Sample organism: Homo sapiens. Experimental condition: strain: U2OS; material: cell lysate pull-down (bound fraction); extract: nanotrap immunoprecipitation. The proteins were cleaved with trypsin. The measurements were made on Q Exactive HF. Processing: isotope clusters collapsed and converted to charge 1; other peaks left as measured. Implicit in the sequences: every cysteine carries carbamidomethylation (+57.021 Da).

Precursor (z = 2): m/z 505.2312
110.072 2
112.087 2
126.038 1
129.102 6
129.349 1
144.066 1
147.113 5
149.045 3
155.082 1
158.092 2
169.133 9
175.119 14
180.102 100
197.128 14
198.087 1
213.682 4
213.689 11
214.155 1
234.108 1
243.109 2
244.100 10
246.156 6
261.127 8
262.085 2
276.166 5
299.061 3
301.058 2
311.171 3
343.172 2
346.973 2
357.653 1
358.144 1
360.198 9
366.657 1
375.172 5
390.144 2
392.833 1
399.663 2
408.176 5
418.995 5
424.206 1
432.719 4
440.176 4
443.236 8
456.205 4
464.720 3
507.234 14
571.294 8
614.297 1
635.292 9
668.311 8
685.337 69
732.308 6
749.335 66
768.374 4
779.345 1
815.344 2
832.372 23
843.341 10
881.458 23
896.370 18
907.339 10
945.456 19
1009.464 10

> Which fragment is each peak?
175.119	y1
246.156	y2
360.198	y3
507.234	y4
635.292	y5
749.335	y6
896.370	y7
261.127	b2
375.172	b3
158.092	y1-17
343.172	y3-17
443.236	y4-64
571.294	y5-64
685.337	y6-64
732.308	y6-17
366.657	y6-17(2+)
832.372	y7-64
440.176	y7-17(2+)
197.128	b2-64
311.171	b3-64
358.144	b3-17
390.144	int. M(ox)NQ
112.087	R-17 immonium

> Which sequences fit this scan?
LM(ox)NQM(ox)NAR
Reliability: 0.99
Close rivals: none close